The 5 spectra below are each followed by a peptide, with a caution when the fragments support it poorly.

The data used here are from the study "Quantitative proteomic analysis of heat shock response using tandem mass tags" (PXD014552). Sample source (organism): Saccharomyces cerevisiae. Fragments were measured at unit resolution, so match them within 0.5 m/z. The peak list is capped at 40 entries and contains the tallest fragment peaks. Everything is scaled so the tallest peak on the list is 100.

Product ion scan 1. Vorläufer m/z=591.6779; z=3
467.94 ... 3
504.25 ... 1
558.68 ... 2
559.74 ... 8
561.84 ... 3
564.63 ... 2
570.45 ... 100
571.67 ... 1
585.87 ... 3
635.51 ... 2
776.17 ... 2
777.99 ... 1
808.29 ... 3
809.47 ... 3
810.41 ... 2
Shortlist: no confident match
Observed mass: 1772.012 Da

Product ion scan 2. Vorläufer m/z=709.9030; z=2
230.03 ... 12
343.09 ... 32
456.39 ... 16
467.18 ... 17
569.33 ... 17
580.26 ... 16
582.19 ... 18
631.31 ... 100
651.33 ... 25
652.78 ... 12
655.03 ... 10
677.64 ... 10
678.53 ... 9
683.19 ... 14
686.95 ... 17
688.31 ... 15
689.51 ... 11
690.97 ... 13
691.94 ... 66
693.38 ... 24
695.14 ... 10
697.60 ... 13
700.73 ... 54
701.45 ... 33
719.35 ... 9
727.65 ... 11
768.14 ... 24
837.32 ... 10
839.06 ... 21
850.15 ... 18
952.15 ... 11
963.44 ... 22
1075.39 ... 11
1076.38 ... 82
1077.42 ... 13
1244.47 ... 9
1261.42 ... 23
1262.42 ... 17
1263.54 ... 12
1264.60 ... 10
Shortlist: {"[TMT6plex]-ILLNC[Carbamidomethyl]GGSLSR": 0.99}
Mods: a TMT 6/10/11-plex tag on the N-terminus and carbamidomethylation on C5 | Formula: C57[13C]4H108N17[15N]O18S | Explained intensity: 32% | Observed mass: 1417.791 Da | Stretches of unproven order: C5-S10
Assignments: 343.09 b1; 456.39 b2; 569.33 b3; 683.19 b4; 700.73 parent-H2O^2; 850.15 y8; 963.44 y9; 1076.38 y10; 1077.42 y10 iso1; 1244.47 b10

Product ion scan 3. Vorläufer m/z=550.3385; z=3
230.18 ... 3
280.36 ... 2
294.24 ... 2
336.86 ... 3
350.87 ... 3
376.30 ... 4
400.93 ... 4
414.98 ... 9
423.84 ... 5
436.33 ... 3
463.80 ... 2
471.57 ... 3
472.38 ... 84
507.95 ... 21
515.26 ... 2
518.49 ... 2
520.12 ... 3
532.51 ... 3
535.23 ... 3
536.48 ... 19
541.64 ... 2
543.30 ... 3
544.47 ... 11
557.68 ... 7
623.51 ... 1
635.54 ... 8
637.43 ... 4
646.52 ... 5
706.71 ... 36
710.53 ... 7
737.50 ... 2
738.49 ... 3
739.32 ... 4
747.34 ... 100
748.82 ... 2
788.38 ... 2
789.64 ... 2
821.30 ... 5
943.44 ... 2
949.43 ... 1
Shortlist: {"[TMT6plex]-K[TMT6plex]LQDAVC[Carbamidomethyl]K[TMT6plex]": 0.99}
Mods: a TMT 6/10/11-plex tag on the N-terminus, a TMT 6/10/11-plex tag on K1, carbamidomethylation on C7 and a TMT 6/10/11-plex tag on K8 | Formula: C64[13C]12H132N15[15N]3O19S | Explained intensity: 54% | Observed mass: 1647.994 Da | Stretches of unproven order: K1-L2
Assignments: 350.87 b2^2; 376.30 y1; 414.98 b3^2; 472.38 b4^2; 507.95 b5^2; 518.49 y2-H2O; 536.48 y2; 544.47 parent-H2O^3; 557.68 b6^2; 635.54 y3; 637.43 b7^2; 706.71 y4

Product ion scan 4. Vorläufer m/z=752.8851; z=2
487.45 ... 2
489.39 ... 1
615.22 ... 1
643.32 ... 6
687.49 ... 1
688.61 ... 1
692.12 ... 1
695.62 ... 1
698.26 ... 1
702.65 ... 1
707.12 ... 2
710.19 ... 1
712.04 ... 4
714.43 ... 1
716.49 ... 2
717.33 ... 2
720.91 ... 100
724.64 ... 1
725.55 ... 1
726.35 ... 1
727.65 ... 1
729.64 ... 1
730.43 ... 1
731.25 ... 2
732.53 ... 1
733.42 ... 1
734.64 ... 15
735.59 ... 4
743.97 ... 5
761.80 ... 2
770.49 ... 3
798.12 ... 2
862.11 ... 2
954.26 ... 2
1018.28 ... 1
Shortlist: unidentified
Observed mass: 1503.756 Da

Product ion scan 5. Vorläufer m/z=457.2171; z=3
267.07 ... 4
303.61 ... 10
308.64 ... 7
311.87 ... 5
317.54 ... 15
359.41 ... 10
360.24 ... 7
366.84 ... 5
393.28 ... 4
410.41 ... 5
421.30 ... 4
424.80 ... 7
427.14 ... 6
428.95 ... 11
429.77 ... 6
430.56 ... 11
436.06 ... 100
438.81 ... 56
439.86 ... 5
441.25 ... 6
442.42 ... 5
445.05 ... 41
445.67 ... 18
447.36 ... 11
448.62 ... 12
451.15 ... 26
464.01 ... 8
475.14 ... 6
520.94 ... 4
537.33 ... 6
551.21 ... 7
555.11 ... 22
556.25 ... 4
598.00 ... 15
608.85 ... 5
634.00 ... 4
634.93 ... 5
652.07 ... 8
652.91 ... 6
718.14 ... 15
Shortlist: {"[TMT6plex]-SM[Oxidation]STYNEHR": 0.99}
Mods: a TMT 6/10/11-plex tag on the N-terminus and oxidation on M2 | Formula: C53[13C]4H89N16[15N]O20S | Explained intensity: 45% | Observed mass: 1368.629 Da | Stretches of unproven order: S1-M2, N6-H8
Assignments: 317.54 b4-H2O^2; 359.41 y5^2; 436.06 a2; 451.15 parent-H2O^3; 464.01 b2; 551.21 b3; 555.11 y4; 556.25 y4 iso1; 598.00 b8^2; 652.07 b4; 718.14 y5